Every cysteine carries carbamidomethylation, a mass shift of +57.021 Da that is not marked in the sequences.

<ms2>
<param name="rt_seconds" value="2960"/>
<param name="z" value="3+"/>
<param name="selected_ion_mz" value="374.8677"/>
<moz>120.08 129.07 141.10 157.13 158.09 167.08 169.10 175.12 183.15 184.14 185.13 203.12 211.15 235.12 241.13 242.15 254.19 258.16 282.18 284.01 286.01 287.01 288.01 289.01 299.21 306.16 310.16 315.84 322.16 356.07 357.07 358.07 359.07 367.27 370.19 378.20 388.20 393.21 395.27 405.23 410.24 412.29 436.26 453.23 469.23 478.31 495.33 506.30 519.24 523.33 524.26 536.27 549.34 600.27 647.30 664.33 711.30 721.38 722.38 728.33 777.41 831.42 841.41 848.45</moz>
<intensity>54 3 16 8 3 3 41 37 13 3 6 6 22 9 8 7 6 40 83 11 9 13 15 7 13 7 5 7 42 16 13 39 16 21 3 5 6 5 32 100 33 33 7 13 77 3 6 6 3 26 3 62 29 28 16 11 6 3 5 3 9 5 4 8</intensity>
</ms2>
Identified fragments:
Imm-F	120.08
y1-NH3	158.09
y1	175.12
a2	183.15
y3-CH4SO++	203.12
b2	211.15
y3++	235.12
a3	254.19
y2-CH4SO	258.16
b3	282.18
y2	322.16
a4	367.27
b4	395.27
y3-CH4SO	405.23
int. PALQ	410.24
y3	469.23
a5	495.33
b5-NH3	506.30
b5	523.33
y4-CH4SO	536.27
y4	600.27
y5-CH4SO	664.33
y5-NH3	711.30
y5	728.33
y6-CH4SO	777.41
y6	841.41
y7-CH4SO	848.45
ID: LPALQMFM(ox)R, high, 95%
Mods: oxidation on M8
Chemical formula: C50H83N13O12S2
Matched intensity: 65%
Cleavages seen: 7 of 8
Protein's organism: Homo sapiens
Precursor neutral mass: 1121.581 Da
Order not fixed by the main ion series: L1-P2

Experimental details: The sample under study is from Homo sapiens. Proteolysis: trypsin. Fragmentation technique: HCD.